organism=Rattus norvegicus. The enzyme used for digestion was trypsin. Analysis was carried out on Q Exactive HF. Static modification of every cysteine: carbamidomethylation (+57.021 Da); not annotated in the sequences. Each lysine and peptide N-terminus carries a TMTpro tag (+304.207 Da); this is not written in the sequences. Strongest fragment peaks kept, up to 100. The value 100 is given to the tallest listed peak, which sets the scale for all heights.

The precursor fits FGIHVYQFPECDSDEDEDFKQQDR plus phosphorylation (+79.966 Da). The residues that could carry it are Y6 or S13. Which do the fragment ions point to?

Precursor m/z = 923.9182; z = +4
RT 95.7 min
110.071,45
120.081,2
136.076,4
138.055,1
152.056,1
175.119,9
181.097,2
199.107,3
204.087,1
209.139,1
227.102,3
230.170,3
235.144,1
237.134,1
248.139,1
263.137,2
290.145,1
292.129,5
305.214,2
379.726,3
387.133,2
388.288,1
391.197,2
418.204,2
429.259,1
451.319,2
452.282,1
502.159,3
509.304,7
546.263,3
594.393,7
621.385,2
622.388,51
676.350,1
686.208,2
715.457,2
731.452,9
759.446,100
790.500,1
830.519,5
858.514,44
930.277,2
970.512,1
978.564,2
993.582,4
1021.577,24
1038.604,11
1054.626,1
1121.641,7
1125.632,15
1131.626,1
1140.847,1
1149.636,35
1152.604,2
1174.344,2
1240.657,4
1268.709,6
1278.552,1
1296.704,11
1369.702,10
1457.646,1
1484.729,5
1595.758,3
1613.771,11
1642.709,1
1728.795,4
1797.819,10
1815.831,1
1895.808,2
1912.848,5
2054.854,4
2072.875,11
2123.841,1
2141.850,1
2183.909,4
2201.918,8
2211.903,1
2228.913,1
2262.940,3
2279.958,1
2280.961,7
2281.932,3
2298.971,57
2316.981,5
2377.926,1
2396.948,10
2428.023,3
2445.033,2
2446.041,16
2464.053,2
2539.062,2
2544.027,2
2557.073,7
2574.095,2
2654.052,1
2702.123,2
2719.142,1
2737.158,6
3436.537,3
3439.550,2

The site is S13: FGIHVYQFPECDS(ph)DEDEDFKQQDR. The modification must be on S13, not on Y6, to fit b6+ at 1021.577, b7+ at 1149.636 and b8+ at 1296.704.

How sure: very high, 99%
Identified fragments: 110.071 [imm. H]; 120.081 [imm. F]; 136.076 [imm. Y]; 175.119 [y1+]; 199.107 [internal PE-CO]; 209.139 [internal HV-CO]; 227.102 [internal PE]; 235.144 [internal VY-CO]; 237.134 [internal HV]; 263.137 [internal VY]; 290.145 [y2+]; 292.129 [internal YQ]; 305.214 [whole tag]; 387.133 [internal PEC]; 391.197 [internal VYQ]; 418.204 [y3+]; 452.282 [b1+]; 502.159 [internal PECD]; 509.304 [b2+]; 546.263 [y4+]; 594.393 [a3+]; 622.388 [b3+]; 676.350 [y8-H2O++]; 731.452 [a4+]; 759.446 [b4+]; 830.519 [a5+]; 858.514 [b5+]; 978.564 [y5+]; 993.582 [a6+]; 1021.577 [b6+]; 1121.641 [a7+]; 1125.632 [y6+]; 1131.626 [b7-H2O+]; 1149.636 [b7+]; 1240.657 [y7+]; 1268.709 [a8+]; 1296.704 [b8+]; 1369.702 [y8+]; 1484.729 [y9+]; 1595.758 [y10-H2O+]; 1613.771 [y10+]; 1728.795 [y11+]; 1797.819 [y12-H3PO4+]; 1895.808 [y12+]; 1912.848 [y13-H3PO4+]; 2072.875 [y14-H3PO4+]; 2201.918 [y15-H3PO4+]; 2298.971 [y16-H3PO4+]; 2396.948 [y16+]; 2446.041 [y17-H3PO4+]; 2544.027 [y17+]; 2574.095 [y18-H3PO4+]; 2654.052 [y18-H2O+]; 2737.158 [y19-H3PO4+]